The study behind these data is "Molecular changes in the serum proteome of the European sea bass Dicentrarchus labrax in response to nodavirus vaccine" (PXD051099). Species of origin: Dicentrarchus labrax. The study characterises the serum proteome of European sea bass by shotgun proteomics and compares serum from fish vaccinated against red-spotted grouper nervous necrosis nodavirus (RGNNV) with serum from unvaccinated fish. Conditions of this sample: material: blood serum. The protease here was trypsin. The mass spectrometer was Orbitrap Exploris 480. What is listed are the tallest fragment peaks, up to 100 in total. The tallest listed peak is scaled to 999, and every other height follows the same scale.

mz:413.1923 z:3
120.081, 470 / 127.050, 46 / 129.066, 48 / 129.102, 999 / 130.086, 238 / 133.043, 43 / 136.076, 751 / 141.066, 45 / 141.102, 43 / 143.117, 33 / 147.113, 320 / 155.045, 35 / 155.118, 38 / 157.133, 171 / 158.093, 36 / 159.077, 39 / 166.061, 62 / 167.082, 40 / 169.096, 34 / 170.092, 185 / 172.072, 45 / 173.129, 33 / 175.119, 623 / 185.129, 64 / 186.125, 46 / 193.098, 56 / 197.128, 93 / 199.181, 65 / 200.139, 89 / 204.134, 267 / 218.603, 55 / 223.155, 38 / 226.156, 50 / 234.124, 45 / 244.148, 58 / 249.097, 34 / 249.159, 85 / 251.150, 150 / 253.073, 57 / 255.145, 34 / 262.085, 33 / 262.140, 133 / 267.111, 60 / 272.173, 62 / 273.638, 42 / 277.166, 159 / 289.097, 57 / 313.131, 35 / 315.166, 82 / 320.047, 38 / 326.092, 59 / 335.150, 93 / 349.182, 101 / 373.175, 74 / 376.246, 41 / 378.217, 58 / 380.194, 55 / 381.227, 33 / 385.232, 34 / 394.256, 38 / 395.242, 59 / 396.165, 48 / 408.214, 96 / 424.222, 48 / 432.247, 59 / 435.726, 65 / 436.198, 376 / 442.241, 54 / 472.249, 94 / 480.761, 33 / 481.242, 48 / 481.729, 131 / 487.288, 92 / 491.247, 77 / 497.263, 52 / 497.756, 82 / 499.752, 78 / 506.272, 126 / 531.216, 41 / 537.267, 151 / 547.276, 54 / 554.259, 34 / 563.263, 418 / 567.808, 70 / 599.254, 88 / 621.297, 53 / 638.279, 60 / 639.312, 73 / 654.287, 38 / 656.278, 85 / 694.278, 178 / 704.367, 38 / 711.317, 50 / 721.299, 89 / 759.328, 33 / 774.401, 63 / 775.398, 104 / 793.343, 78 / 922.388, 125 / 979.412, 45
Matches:
1. LHETTGYTC(+57.02)R, secure
Modified residues: carbamidomethylation on C9
Molecular formula: C51H80N16O18S
Precursor mass error: -0.5 ppm
Matched intensity: 25%
Bonds covered: 8 of 9
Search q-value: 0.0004
Protein match: Sushi domain-containing protein (A0A8C4NNZ1)
Position in protein: 355-364
Protein's organism: Dicentrarchus labrax
Neutral mass: 1236.555 Da
Fragment assignments:
- 175.119: y1 +R
- 335.150: y2 +C(+57.02)
- 436.198: y3 +T
- 218.603: y3 2+
- 599.254: y4 +Y
- 656.278: y5 +G
- 251.150: b2 +LH
- 380.194: b3 +E
- 481.242: b4 +T
- 639.312: b6 +TG
- 158.093: y1-NH3
- 638.279: y5-H2O
- 621.297: b6-H2O
- 223.155: a2
- 133.043: imm(C(cam))
- 136.076: imm(Y)